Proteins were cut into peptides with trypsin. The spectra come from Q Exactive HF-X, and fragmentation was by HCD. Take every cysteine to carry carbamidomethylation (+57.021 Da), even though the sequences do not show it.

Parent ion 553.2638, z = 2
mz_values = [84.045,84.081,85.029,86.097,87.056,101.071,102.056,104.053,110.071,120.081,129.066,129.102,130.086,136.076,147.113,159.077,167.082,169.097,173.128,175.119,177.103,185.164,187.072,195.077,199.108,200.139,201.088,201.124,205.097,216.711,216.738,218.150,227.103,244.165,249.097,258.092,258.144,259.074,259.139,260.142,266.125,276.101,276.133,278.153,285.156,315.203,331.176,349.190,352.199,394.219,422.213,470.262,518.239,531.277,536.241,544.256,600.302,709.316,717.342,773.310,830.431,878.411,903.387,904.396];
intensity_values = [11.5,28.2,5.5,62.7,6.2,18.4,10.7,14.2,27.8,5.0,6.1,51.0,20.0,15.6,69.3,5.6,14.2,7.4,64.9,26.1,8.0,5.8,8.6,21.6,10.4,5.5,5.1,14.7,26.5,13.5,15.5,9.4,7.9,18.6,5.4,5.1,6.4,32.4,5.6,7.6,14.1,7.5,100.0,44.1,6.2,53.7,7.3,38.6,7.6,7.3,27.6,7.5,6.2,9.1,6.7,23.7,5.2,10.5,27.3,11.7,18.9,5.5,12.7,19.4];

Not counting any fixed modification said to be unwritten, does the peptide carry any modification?
Yes, the peptide bears oxidation on M2.

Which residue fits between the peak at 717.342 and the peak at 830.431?
The interval measures 113.089 and matches leucine or isoleucine (L/I), residue mass 113.084.

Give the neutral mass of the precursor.
Neutral mass: 1104.513 Da; formula: (m/z − 1.00728) × 2.

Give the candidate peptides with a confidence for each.
QM(+15.99)LGETDPAK (0.99)

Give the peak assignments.
imm. E-H2O at 84.045; imm. K-NH3 at 84.081; imm. L/I at 86.097; a1 at 101.071; imm. E at 102.056; imm. M at 104.053; y1-H2O at 129.102; y1-NH3 at 130.086; y1 at 147.113; y2-H2O at 200.139; y2-NH3 at 201.124; y2 at 218.150; b2-H2O at 258.092; b2-NH3 at 259.074; b2 at 276.101; y3 at 315.203; y5 at 531.277; parent-H2O^2+ at 544.256; y7 at 717.342; b7-H2O at 773.310; y8 at 830.431

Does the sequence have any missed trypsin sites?
It has none.

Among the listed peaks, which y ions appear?
y1, y2, y3, y5, y7 and y8.